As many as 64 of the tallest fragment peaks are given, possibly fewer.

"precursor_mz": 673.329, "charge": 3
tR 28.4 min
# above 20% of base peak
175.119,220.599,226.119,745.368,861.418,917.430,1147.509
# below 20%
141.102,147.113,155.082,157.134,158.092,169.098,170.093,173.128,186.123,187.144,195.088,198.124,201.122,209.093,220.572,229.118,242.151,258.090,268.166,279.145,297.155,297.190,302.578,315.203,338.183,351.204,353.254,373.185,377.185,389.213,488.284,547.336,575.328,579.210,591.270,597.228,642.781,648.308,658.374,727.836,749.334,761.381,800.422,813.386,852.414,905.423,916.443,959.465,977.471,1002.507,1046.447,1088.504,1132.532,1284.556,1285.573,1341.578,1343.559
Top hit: APQPGLLGHTEGDPC(cam)VVDR
Confidence: near certain
Mods: carbamidomethylation on C15; Chemical formula: C85H136N26O29S; Theoretical neutral mass: 2016.9687 Da; Matched intensity: 63%; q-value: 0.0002; Protein match: Putative transmembrane protein (BN1205_051880, B9QH52); Taxon: Toxoplasma gondii; Measured neutral mass: 2016.965 Da; Residues the ladder does not order: A1-P2, P4-L6, G12-D13, V17-D18
What each peak is: 141.102 a2, 155.082 internal PG, 158.092 y1-NH3, 169.098 b2, 175.119 y1, 195.088 internal GH, 198.124 internal PQ-CO, 226.119 internal PQ, 258.090 internal PC(cam), 268.166 internal PGL, 279.145 b3-H2O, 297.155 b3, 373.185 y6++, 377.185 b4-NH3, 389.213 y3, 488.284 y4, 575.328 internal PGLLGH, 642.781 y11++, 648.308 y5, 727.836 y13++, 745.368 y6, 852.414 y16-H2O++, 861.418 y16++, 916.443 y17-H2O++, 917.430 y8, 1046.447 y9, 1147.509 y10, 1284.556 y11, 1341.578 y12

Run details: Organism of origin: Toxoplasma gondii RH. Conditions of this sample: strain: RH TIR1; material: tachyzoites grown in human foreskin fibroblasts; genotype: VMP1 auxin-inducible degron, HA-tagged; treatment: no auxin (IAA); time: 48 h post-infection; extract: anti-HA immunoprecipitate. Protein digestion was performed with trypsin. Fragmentation by HCD; spectra measured on Q Exactive HF.